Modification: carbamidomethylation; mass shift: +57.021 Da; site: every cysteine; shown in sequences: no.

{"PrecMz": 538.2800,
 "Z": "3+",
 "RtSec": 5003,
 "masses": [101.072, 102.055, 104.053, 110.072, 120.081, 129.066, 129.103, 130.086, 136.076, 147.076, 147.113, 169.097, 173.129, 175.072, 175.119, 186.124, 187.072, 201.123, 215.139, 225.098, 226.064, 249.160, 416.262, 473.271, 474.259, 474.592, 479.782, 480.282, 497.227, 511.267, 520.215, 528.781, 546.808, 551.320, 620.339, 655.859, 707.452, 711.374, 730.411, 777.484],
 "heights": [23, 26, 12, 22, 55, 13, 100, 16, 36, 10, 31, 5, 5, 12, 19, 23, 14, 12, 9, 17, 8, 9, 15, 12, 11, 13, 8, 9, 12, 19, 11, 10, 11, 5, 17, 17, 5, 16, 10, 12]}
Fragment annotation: 101.07 immonium Q, 120.08 immonium F, 129.10 y1-H2O, 130.09 y1-NH3, 147.08 a2, 147.11 y1, 175.07 b2, 473.27 y8++, 546.81 y9++, 620.34 y10++, 655.86 y11++, 711.37 y12-NH3++, 730.41 y6
Top candidate: SSQAFFSKLQDQVK 90%
Chemical formula: C72H113N19O23
Bond coverage: 7 of 13
Precursor neutral mass: 1611.818 Da
Stretches of unproven order: S7-K8, L9-V13

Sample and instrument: The biological source of the sample is Homo sapiens. The sample: strain: K562; material: nuclear fraction; extract: total protein; method: nanoLC-MS/MS Q Exactive Plus, data-dependent. Proteolysis: trypsin. Fragmentation mode: HCD.